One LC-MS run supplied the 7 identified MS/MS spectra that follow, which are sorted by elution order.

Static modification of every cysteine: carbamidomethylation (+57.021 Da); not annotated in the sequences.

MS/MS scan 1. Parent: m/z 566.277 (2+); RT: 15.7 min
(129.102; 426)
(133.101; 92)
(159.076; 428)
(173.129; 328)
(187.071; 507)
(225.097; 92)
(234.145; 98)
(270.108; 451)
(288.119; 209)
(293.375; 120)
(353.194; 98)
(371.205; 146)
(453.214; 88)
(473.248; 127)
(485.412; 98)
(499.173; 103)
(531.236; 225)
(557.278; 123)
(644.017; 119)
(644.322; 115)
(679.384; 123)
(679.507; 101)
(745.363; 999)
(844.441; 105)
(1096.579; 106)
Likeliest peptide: DATVTICHSK, 99%
Annotated peaks: 745.363 y6; 187.071 b2; 270.108 b3-H2O; 159.076 a2; 129.102 y1-H2O; 531.236 y4; 288.119 b3; 371.205 y3; 473.248 y8++; 557.278 p-H2O++; 644.322 y5; 844.441 y7; 234.145 y2; 353.194 y3-H2O; 225.097 int HS

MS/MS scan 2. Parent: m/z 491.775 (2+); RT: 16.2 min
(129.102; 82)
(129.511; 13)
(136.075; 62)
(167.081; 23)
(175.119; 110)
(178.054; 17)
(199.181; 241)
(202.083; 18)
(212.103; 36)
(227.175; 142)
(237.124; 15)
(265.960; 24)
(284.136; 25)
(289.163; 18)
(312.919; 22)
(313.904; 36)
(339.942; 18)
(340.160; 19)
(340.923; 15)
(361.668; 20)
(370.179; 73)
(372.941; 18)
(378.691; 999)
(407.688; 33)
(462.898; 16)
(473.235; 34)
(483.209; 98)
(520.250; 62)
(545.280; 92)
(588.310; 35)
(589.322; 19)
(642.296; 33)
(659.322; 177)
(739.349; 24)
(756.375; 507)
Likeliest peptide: LLPNQQNR, 98%
Annotated peaks: 378.691 y6++; 756.375 y6; 199.181 a2; 659.322 y5; 227.175 b2; 175.119 y1; 545.280 y4; 370.179 y6-NH3++; 212.103 int PN; 642.296 y5-NH3; 739.349 y6-NH3; 340.160 int PNQ; 289.163 y2

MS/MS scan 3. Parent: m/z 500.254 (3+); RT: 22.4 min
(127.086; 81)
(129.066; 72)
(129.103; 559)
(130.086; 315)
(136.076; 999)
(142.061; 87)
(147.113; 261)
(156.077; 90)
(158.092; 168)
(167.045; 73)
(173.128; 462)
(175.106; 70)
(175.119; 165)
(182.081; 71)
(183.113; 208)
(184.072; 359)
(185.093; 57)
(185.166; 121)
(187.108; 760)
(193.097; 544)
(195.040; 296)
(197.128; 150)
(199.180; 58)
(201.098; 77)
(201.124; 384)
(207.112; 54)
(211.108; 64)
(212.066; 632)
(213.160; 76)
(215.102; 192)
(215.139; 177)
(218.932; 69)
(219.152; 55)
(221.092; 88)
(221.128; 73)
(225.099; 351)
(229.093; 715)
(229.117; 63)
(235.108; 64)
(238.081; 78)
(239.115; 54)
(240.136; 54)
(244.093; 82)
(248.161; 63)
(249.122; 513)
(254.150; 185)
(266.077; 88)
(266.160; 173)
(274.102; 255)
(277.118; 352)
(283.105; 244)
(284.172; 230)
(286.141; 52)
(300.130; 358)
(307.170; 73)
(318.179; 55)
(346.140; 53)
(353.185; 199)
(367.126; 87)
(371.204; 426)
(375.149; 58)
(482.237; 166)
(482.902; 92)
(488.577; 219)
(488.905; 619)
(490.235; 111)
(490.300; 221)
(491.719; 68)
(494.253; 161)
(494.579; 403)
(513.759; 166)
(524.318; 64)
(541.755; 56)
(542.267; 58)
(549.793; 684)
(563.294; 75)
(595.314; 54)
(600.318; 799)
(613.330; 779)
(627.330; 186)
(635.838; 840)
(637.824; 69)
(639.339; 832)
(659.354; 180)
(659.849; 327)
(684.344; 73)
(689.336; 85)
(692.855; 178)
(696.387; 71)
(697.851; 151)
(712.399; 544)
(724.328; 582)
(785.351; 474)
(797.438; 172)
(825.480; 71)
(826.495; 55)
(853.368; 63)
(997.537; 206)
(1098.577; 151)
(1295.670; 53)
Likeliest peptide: NNATTGDIVLESHK, 99%
Annotated peaks: 635.838 y12++; 600.318 y11++; 613.330 y5; 229.093 b2; 549.793 y10++; 212.066 b2-NH3; 129.103 y1-H2O; 712.399 y6; 371.204 y3; 494.579 p-NH3+++; 300.130 b3; 130.086 y1-NH3; 147.113 y1; 274.102 int TGD; 283.105 b3-NH3; 284.172 y2; 997.537 y9; 627.330 y12-NH3++; 692.855 y13++; 266.160 y2-H2O; 482.237 y4-H2O; 494.253 p-H2O+++; 1098.577 y10; 201.098 a2; 684.344 y13-NH3++; 307.170 y5++; 825.480 y7; 375.149 int TTGD; 595.314 y5-H2O; 286.141 int GDI

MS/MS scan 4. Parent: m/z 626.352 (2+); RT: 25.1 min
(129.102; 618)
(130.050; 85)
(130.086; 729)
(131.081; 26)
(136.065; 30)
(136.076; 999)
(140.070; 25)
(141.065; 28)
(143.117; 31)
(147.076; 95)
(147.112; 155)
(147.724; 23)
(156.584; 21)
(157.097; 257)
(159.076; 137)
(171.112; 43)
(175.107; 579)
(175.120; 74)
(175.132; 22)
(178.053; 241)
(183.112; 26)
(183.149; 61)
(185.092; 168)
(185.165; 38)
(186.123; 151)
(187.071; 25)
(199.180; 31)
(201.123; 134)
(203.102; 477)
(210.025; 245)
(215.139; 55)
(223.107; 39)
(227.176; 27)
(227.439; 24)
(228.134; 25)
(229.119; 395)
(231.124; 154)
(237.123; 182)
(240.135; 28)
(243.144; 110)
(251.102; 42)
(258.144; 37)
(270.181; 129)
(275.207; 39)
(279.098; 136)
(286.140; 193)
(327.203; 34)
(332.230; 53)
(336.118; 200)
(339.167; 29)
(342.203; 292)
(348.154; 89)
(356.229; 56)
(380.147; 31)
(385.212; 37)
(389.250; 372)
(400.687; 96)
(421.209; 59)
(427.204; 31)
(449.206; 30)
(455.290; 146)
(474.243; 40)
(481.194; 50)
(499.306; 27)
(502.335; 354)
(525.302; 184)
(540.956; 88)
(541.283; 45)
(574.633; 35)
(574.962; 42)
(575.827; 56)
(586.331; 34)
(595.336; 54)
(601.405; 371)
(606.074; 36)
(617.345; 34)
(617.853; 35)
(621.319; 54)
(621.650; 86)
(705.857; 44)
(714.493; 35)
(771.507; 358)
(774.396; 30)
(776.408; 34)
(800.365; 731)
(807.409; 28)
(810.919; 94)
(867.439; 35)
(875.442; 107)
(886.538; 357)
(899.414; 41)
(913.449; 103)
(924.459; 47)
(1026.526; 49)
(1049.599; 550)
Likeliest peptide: TTYDGIVIGGKK, 99%
Annotated peaks: 136.076 imm Y; 130.086 y1-NH3; 129.102 y1-H2O; 175.107 a2; 1049.599 y10; 203.102 b2; 389.250 y4; 601.405 y6; 771.507 y8; 886.538 y9; 502.335 y5; 336.118 int YDG; 286.140 int DGI; 525.302 y10++; 185.092 b2-H2O; 147.112 y1; 186.123 int GK; 279.098 int YD; 270.181 int GIV; 243.144 int GGK; 348.154 b3-H2O; 356.229 int IGGK; 575.827 y11++; 332.230 y3; 481.194 b4; 171.112 int GI; 251.102 int YD-CO; 275.207 y2; 714.493 y7; 617.345 p-H2O++; 327.203 int VIGG; 143.117 int GI-CO; 380.147 int TYD; 449.206 int YDGI; 228.134 int IGG

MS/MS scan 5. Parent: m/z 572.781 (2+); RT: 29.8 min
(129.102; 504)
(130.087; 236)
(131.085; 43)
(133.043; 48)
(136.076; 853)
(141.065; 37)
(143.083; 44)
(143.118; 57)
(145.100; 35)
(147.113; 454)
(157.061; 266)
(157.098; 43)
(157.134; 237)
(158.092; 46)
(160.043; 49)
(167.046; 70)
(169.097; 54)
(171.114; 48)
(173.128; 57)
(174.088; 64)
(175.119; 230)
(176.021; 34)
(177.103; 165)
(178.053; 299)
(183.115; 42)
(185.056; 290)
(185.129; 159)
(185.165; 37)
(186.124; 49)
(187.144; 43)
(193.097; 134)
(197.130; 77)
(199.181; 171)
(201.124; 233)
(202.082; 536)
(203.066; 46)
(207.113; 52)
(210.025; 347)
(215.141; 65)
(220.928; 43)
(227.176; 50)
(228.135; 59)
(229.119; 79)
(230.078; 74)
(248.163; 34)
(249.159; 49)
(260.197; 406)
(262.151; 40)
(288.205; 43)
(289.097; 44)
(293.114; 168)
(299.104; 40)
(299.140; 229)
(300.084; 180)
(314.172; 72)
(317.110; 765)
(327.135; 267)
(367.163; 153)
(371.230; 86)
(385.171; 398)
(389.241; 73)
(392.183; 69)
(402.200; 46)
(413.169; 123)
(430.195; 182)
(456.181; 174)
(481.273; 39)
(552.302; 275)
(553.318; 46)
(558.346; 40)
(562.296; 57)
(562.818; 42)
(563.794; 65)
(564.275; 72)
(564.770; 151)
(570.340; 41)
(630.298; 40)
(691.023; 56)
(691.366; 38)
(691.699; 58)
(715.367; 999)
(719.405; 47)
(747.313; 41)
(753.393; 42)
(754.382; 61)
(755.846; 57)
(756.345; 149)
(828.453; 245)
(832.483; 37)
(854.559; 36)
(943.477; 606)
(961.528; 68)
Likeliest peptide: SNDIYYEIK, 99%
Annotated peaks: 715.367 y5; 136.076 imm Y; 317.110 b3; 943.477 y7; 202.082 b2; 129.102 y1-H2O; 147.113 y1; 260.197 y2; 185.056 b2-NH3; 552.302 y4; 327.135 int YY; 828.453 y6; 130.087 y1-NH3; 201.124 int DI-CO; 299.140 int YY-CO; 430.195 b4; 300.084 b3-NH3; 293.114 int YE; 413.169 b4-NH3; 371.230 y3-H2O; 229.119 int DI; 230.078 int ND; 389.241 y3; 392.183 int DIY; 174.088 a2; 402.200 a4

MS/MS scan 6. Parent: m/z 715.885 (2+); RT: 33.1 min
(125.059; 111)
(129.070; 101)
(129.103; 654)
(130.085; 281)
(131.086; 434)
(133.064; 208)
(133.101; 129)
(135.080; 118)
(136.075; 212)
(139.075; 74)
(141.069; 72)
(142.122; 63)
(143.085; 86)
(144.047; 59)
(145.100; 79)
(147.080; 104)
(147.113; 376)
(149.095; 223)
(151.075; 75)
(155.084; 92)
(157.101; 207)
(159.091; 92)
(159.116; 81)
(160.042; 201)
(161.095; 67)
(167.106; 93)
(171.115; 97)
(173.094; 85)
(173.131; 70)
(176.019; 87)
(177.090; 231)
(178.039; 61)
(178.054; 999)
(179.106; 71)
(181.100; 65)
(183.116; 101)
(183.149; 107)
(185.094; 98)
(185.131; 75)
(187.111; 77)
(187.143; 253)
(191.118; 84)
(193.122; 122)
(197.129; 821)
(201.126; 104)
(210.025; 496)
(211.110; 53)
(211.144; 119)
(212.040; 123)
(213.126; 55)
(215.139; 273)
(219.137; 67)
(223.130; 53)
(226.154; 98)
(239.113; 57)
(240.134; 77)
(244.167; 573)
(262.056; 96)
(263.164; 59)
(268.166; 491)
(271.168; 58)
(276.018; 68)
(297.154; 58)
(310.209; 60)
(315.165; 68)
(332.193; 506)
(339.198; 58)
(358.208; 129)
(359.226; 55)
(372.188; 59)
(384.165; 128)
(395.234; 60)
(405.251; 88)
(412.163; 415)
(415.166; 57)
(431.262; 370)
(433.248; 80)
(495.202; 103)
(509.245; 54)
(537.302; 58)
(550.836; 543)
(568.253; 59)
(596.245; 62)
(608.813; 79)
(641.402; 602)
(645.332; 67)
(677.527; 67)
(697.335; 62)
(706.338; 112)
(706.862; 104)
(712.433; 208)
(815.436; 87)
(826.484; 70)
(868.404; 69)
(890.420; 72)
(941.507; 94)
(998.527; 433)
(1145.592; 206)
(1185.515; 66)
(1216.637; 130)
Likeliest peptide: LTAFGDNAPIVGQK, 99%
Annotated peaks: 197.129 b2-H2O; 129.103 y1-H2O; 641.402 y6; 332.193 y3; 268.166 b3-H2O; 998.527 y10; 147.113 y1; 431.262 y4; 130.085 y1-NH3; 215.139 b2; 187.143 a2; 712.433 y7; 1145.592 y11; 1216.637 y12; 941.507 y9; 405.251 a4; 433.248 b4; 608.813 y12++; 826.484 y8; 315.165 y3-NH3

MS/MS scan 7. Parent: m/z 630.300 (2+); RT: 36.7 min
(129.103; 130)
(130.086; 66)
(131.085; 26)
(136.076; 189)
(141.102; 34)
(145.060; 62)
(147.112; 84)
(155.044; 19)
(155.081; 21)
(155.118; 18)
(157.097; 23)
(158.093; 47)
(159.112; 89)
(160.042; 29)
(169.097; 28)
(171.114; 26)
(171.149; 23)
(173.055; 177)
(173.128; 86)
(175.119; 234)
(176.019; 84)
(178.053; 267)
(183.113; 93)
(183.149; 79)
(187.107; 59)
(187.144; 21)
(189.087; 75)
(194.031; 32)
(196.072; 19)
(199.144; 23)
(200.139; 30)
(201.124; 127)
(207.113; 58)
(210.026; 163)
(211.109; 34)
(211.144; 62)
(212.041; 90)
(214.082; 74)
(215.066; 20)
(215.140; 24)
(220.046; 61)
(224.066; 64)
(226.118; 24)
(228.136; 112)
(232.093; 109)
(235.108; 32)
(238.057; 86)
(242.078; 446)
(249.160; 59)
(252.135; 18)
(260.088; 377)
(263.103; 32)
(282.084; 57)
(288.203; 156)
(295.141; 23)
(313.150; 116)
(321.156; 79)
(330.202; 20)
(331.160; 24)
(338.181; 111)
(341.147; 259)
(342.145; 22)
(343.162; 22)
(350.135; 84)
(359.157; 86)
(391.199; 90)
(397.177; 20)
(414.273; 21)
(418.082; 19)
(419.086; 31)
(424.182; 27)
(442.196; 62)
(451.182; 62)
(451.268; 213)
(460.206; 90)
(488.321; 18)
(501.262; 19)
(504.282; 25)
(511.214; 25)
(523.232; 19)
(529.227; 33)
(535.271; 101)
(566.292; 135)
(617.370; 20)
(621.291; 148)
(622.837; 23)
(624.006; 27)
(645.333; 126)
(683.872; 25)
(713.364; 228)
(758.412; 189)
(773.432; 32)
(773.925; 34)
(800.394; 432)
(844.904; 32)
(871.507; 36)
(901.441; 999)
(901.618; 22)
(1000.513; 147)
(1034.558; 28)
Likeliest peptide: DGSVTSFDIYR, 99%
Annotated peaks: 901.441 y7; 242.078 b3-H2O; 800.394 y6; 260.088 b3; 341.147 b4-H2O; 175.119 y1; 713.364 y5; 451.268 y3; 136.076 imm Y; 173.055 b2; 621.291 p-H2O++; 1000.513 y8; 566.292 y4; 201.124 int VT; 338.181 y2; 232.093 a3; 535.271 y9-H2O++; 183.113 int VT-H2O; 460.206 b5; 159.112 int SV-CO; 359.157 b4; 173.128 int VT-CO; 350.135 int SFD; 321.156 y2-NH3; 189.087 int TS; 442.196 b5-H2O; 145.060 a2; 451.182 int TSFD; 187.107 int SV; 207.113 int SF-CO; 158.093 y1-NH3; 529.227 b6-H2O; 263.103 int FD; 235.108 int SF; 169.097 int SV-H2O; 331.160 a4; 155.044 b2-H2O

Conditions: Sample origin: Dictyostelium discoideum. O-fucosylated proteins of Dictyostelium discoideum slugs were captured by immunoprecipitation with anti-O-Ser-fucose antibodies. Wild-type AX3 was compared with a spy knockout lacking the O-fucosyltransferase, using three biological replicates with three technical replicates each. Anti-FOS antibody bead immunoprecipitation from CHAPS lysate, elution with methylfucoside in urea, reduction, alkylation, LysC/trypsin digestion, C18 cleanup; nanoLC 75 min gradient, Q Exactive Plus, stepped HCD, top 20. The digesting enzyme was trypsin. Mass spectrometer: Q Exactive Plus. Fragmentation method: HCD.